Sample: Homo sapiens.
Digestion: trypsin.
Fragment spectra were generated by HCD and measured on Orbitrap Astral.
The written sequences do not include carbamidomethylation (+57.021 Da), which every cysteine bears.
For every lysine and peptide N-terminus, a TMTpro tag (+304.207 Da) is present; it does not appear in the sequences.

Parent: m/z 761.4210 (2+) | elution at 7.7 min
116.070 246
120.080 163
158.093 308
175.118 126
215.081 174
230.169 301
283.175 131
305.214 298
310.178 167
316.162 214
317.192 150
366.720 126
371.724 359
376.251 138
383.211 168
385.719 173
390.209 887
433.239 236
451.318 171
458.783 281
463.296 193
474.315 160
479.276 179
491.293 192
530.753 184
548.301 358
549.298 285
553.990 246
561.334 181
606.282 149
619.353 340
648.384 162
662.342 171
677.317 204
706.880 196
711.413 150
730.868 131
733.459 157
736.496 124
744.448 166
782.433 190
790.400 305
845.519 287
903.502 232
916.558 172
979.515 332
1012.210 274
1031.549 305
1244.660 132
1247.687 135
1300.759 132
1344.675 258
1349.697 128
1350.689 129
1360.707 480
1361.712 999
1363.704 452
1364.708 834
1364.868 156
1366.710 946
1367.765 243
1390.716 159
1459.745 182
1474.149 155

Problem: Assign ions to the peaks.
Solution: 158.093: y1-NH3, 175.118: y1, 305.214: whole tag, 316.162: y3-NH3, 390.209: y4, 463.296: a1, 491.293: b1, 606.282: y6, 619.353: b2, 677.317: y7, 790.400: y8, 845.519: b4, 903.502: y9, 916.558: b5, 1031.549: y10

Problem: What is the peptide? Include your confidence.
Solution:
1. WQLLASEGSAR (confidence 0.99)

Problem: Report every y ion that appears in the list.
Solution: y1, y4, y6, y7, y8, y9 and y10.